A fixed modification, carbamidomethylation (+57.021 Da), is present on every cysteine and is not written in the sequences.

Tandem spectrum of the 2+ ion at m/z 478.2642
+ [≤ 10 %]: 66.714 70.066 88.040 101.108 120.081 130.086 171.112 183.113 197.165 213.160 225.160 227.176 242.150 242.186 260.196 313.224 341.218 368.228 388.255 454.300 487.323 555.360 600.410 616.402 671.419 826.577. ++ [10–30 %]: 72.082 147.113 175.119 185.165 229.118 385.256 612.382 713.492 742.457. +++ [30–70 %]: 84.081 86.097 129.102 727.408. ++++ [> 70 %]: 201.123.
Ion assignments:
- 175.119: y(1) +R
- 385.256: y(3) +PI
- 555.360: y(5) +GL
- 612.382: y(6) +G
- 727.408: y(7) +D
- 229.118: b(2) +DL
- 368.228: y(3)-NH3
- 88.040: a(1)
- 201.123: a(2)
- 171.112: internal-GL
- 70.066: imm(P)
- 86.097: imm(L/I)
ID: DLDGGLPIR 0.99
Modifications: none; Formula: C41H70N12O14; Monoisotopic mass: 954.5134 Da; Precursor error: +0.4 ppm; Source protein: L-lysine 6-oxidase (CCNA_00591, A0A0H3C436); Protein positions: 45-53; Species: Caulobacter vibrioides; Observed mass: 954.514 Da; Stretches of unproven order: D1-L2, G5-L6, P7-I8
Further peaks fit a co-eluting peptide: KLLIVGALK (2+), giving y(1) 147.113, b(2) 242.186, y(2) 260.196, y(4) 388.255, y(5) 487.323, y(6) 600.410, y(7) 713.492, y(8) 826.577

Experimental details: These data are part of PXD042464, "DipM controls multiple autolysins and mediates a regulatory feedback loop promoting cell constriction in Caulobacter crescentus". Species of origin: Caulobacter vibrioides. Experimental condition: strain: NA1000 derivative; material: cells; extract: anti-FLAG co-immunoprecipitation after formaldehyde crosslinking. For digestion, trypsin was used. Measured on Q Exactive Plus (HCD).